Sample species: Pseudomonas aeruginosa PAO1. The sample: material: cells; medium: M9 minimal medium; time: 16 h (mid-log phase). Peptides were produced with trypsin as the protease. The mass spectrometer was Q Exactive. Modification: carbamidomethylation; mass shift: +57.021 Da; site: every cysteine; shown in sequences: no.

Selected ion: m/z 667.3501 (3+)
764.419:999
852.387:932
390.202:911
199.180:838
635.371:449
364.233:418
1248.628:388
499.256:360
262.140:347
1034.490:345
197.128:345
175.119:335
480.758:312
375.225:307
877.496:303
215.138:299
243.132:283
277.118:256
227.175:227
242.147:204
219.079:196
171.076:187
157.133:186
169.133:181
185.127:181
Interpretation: ILHPM(ox)DEISAIEFLIDK (confidence 99%)
Mods: oxidation on M5; Monoisotopic mass: 1999.0336 Da; Share of listed intensity explained: 74%; Cleavages seen: 8 of 16; Protein match: Transcription termination factor Rho (rho, Q9HTV1); Protein's organism: Pseudomonas aeruginosa; Neutral mass: 1999.028 Da; Order not fixed by the main ion series: P4-E7, I8-A10, F13-L14, D16-K17
Fragment matches:
764.419  y6
852.387  b7
390.202  internal IEF
199.180  a2
635.371  y5
364.233  b3
262.140  y2
1034.490  b9-H2O
375.225  y3
877.496  y7
215.138  internal EI-CO
243.132  internal EI
277.118  internal EF
227.175  b2
157.133  internal AI-CO
185.127  internal AI